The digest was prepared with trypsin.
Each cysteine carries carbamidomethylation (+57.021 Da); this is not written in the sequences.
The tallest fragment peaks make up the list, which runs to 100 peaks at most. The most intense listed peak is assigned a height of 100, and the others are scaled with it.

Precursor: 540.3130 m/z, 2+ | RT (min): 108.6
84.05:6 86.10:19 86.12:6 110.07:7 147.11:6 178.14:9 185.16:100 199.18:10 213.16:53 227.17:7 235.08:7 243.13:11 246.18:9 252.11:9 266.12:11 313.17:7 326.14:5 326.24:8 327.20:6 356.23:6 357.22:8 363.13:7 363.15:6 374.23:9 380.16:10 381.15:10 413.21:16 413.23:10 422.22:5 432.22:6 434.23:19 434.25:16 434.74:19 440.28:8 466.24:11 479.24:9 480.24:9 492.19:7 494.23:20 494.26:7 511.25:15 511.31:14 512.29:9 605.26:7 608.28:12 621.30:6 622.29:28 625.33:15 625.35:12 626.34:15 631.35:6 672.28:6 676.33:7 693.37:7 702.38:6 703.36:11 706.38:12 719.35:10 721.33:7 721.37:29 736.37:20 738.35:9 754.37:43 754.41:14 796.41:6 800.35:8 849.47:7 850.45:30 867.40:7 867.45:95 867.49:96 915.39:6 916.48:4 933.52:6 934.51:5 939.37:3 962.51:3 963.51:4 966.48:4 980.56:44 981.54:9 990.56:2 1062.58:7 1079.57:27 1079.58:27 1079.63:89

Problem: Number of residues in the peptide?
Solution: Number of residues: 9.

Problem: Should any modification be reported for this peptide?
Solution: No.

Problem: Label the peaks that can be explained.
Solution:
| m/z | ion |
|---|---|
| 185.16 | a2 |
| 867.45 | y7 |
| 213.16 | b2 |
| 980.56 | y8 |
| 754.37 | y6 |
| 850.45 | y7-NH3 |
| 494.23 | int(LENH) |
| 736.37 | y6-H2O |
| 86.10 | imm. L/I |
| 434.25 | y7²⁺ |
| 625.33 | y5 |
| 511.31 | y4 |
| 706.38 | b6 |
| 380.16 | int(NHQ) |
| 381.15 | int(ENH) |
| 374.23 | y3 |
| 246.18 | y2 |
| 326.24 | b3 |
| 110.07 | imm. H |
| 849.47 | y7-H2O |
| 313.17 | y5²⁺ |
| 147.11 | y1 |
| 356.23 | y3-H2O |
| 933.52 | b8 |
| 916.48 | b8-NH3 |
| 963.51 | y8-NH3 |

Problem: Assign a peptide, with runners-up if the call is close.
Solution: VILENHQVK - 90% / IVLENHQVK - 5%
More than one sequence is compatible with the scan.

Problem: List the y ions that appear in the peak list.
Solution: y1, y2, y3, y4, y5, y6, y7 and y8.

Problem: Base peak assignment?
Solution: m/z 185.16, ion a2, the first 2 residues (VI), charge 1+, minus CO.